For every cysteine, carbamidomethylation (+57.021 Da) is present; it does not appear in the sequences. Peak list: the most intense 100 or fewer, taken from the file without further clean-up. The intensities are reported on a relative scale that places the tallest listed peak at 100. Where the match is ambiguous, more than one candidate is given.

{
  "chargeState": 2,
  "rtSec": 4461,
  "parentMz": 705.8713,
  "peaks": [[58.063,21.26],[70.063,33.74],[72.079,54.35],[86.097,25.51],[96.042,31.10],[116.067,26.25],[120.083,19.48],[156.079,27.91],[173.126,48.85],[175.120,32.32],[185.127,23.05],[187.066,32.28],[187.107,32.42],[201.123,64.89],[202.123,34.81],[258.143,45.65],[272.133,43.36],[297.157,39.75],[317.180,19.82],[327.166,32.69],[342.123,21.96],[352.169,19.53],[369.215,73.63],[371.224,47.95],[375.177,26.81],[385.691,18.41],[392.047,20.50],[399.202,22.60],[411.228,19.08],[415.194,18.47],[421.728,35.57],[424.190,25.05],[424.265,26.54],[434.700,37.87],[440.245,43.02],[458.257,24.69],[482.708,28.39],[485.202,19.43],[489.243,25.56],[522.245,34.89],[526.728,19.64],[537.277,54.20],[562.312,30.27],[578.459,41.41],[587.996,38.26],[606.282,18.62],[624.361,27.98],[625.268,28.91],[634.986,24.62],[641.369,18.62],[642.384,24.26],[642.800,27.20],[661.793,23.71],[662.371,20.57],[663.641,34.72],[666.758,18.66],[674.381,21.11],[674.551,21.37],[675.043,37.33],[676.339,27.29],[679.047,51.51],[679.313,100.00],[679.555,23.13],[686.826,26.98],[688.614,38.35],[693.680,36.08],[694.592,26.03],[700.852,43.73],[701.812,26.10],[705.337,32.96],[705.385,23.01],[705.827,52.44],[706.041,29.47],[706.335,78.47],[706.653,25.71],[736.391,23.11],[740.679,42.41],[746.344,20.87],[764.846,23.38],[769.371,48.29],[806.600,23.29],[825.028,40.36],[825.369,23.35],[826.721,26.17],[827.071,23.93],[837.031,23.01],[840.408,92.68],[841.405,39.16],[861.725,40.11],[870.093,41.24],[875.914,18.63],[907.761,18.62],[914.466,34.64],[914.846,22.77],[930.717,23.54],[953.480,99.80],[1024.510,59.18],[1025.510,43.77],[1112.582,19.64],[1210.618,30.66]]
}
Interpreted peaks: 175.120 [y1 +R], 537.277 [y5], 769.371 [y7 +MT], 840.408 [y8 +A], 953.480 [y9 +L], 1024.510 [y10 +A], 562.312 [y11++ +V], 1210.618 [y12 +S], 662.371 [y13++ +I], 201.123 [b2 +SI], 458.257 [b5 +SVA], 642.384 [b7 +LA], 369.215 [b4-H2O], 440.245 [b5-H2O], 624.361 [b7-H2O], 173.126 [a2], 258.143 [int. SVA], 72.079 [immonium V], 86.097 [immonium L/I], 841.405 [y8 isotope], 1025.510 [y10 isotope]
Peptide: SISVALAMTYAGAR
Estimated confidence: fairly high
Matched intensity: 29%
Cleavages seen: 9 of 13
From protein: Serine protease (spi, I3R703)
Residues: 98-111
Peptide ends: one end was not made by the enzyme
Order not fixed by the main ion series: M8-T9, Y10-A13

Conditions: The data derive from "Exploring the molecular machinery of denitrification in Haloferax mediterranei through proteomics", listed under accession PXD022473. Source organism: Haloferax mediterranei ATCC 33500. Sample details: strain: R-4 (ATCC 33500); material: membrane fraction (detergent micelles); genotype: wild type; treatment: anaerobic with 50 mM nitrate (denitrifying); time: 6 days anaerobic incubation; medium: 20% salt water with 0.5% yeast extract; extract: Triton X-100 solubilised membrane proteins; method: reversed-phase peptide LC, positive ESI QTOF, Auto MS/MS. The enzyme used for digestion was trypsin. Fragmentation type: CID.